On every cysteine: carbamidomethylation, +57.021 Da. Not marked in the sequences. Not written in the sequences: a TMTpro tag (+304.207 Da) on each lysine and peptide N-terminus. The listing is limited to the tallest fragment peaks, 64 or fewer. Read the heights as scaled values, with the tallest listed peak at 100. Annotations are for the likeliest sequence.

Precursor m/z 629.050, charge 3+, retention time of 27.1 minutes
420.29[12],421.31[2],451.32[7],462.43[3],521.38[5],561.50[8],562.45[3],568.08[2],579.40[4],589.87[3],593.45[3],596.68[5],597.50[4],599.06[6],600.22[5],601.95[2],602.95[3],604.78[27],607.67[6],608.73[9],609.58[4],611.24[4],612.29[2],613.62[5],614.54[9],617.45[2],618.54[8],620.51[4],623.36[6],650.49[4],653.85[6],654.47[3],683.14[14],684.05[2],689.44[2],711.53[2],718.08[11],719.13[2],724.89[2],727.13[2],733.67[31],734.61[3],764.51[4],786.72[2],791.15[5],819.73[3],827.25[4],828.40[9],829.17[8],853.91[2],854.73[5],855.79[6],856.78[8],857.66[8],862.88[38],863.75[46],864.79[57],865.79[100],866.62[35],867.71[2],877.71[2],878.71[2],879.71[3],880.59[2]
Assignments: [(451.32, "y1 +K"), (579.40, "y2 +Q"), (650.49, "y3 +A"), (764.51, "y4 +N"), (683.14, "y7 2+ +PAK"), (733.67, "y8 2+ +T"), (420.29, "b1 +D"), (521.38, "b2 +T"), (689.44, "b4 +PA"), (718.08, "b8 2+"), (561.50, "b5 2+ or y2-H2O"), (618.54, "b6 2+ or b3"), (421.31, "b1 isotope")]
Call: DTPAKNAQK (confidence 99%)
Modifications: only the fixed ones; Matched intensity: 19%; Cleavages seen: 7 of 8; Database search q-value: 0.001; Source protein: Nucleophosmin (NPM1, P06748); Protein positions: 198-206; Organism: Homo sapiens; Residues the ladder does not order: P3-A4

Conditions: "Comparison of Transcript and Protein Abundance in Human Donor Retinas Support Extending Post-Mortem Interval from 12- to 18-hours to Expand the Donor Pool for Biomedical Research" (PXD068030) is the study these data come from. The biological source of the sample is Homo sapiens. The sample: material: retina (macular punch inferior to fovea); mixed in multiplex: post-mortem interval 12 h and 18 h, 7 donors; fraction: high pH fraction 25% acetonitrile. The proteins had been digested by trypsin. Fragmentation was carried out by CID, with Orbitrap Eclipse as the instrument. Expect fragment mass errors of up to 0.5 m/z.